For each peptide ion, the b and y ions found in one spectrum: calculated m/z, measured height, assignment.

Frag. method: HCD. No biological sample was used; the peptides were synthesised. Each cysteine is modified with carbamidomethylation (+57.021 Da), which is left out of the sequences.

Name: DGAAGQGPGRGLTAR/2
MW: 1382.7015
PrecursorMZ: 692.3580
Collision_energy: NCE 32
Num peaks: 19
175.12 11 y1+
244.09 10 b3+
246.16 1 y2+
315.13 3 b4+
347.20 2 y3+
372.15 2 b5+
414.25 1 y8++
442.76 3 y9++
500.21 1 b6+
506.79 1 y10++
517.31 5 y5+
535.30 1 y11++
570.82 2 y12++
605.30 1 b14++
606.33 1 y13++
634.84 100 y14++
1037.51 1 b12+
1138.56 1 b13+
1209.60 4 b14+

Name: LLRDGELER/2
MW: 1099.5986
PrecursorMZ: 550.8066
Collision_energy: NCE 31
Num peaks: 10
175.12 100 y1+
383.28 7 b3+
417.25 14 y3+
494.26 7 y8++
498.30 22 b4+
603.31 30 y5+
684.37 38 b6+
718.34 27 y6+
797.45 16 b7+
926.49 54 b8+

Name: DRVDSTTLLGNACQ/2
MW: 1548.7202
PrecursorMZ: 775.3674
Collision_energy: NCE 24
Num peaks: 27
147.08 19 y1+
272.14 3 b2+
307.11 54 y2+
371.20 3 b3+
378.14 17 y3+
444.72 2 b8++
486.23 7 b4+
492.19 6 y4+
501.27 8 b9++
529.78 2 b10++
549.21 42 y5+
573.26 4 b5+
586.80 7 b11++
622.32 45 b12++
662.29 29 y6+
674.31 10 b6+
702.33 6 b13++
775.36 71 b7+
775.38 71 y7+
876.42 2 y8+
888.44 52 b8+
977.47 1 y9+
1001.53 100 b9+
1058.55 15 b10+
1172.59 21 b11+
1243.63 34 b12+
1403.66 8 b13+

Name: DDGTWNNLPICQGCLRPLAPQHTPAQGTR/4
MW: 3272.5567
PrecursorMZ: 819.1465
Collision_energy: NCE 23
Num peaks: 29
175.12 6 y1+
231.06 6 b2+
288.08 5 b3+
389.13 9 b4+
434.23 5 y8++
546.78 7 y10++
575.21 3 b5+
620.66 3 y17+++
629.34 21 y6+
663.35 3 y18+++
687.37 5 y13++
716.69 11 y19+++
730.38 4 y7+
754.38 6 y20+++
765.42 3 y14++
786.74 100 y21+++
803.30 4 b7+
824.43 32 y22+++
862.44 11 y23+++
867.44 5 y8+
900.46 15 y24+++
916.38 10 b8+
930.49 9 y17++
962.49 6 y25+++
995.50 6 y9+
1074.53 12 y19++
1092.55 4 y10+
1131.07 5 y20++
1179.60 24 y21++

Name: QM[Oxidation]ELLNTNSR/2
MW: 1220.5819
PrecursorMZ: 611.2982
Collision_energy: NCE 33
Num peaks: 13
175.12 11 y1+
262.15 6 y2+
276.10 10 b2+
376.19 12 y3+
405.14 5 b3+
477.24 30 y4+
518.23 3 b4+
591.28 100 y5+
631.31 1 b5+
704.37 96 y6+
817.45 38 y7+
946.50 59 y8+
1093.53 3 y9+

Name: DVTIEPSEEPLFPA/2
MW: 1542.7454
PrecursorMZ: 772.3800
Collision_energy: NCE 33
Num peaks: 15
187.11 100 y2+
215.10 5 b2+
316.15 10 b3+
334.18 9 y3+
429.23 3 b4+
544.31 3 y5+
558.28 4 b5+
673.36 1 y6+
871.40 1 b8+
986.48 1 y9+
1000.45 2 b9+
1097.50 1 b10+
1115.53 1 y10+
1210.58 1 b11+
1357.65 1 b12+

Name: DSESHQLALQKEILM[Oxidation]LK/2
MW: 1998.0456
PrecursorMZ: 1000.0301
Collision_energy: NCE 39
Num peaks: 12
147.11 72 y1+
203.07 13 b2+
260.20 37 y2+
407.23 24 y3+
556.20 47 b5+
683.83 18 b12++
684.26 100 b6+
797.34 50 b7+
868.38 63 b8+
981.46 35 b9+
1109.52 27 b10+
1237.62 14 b11+

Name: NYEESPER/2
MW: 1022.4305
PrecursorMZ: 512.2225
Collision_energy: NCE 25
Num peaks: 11
175.12 4 y1+
278.11 41 b2+
401.21 21 y3+
407.16 33 b3+
455.20 19 y7++
488.25 43 y4+
536.20 8 b4+
617.29 73 y5+
623.23 1 b5+
746.33 100 y6+
909.39 6 y7+

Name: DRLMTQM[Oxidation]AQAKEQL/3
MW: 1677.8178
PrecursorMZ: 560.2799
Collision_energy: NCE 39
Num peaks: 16
132.10 89 y1+
260.16 8 y2+
272.14 30 b2+
309.16 18 b5++
373.19 10 b6++
385.22 35 b3+
446.70 26 b7++
516.26 88 b4+
517.30 21 y4+
588.34 30 y5+
617.31 54 b5+
716.39 12 y6+
745.37 100 b6+
787.43 13 y7+
892.40 13 b7+
963.44 8 b8+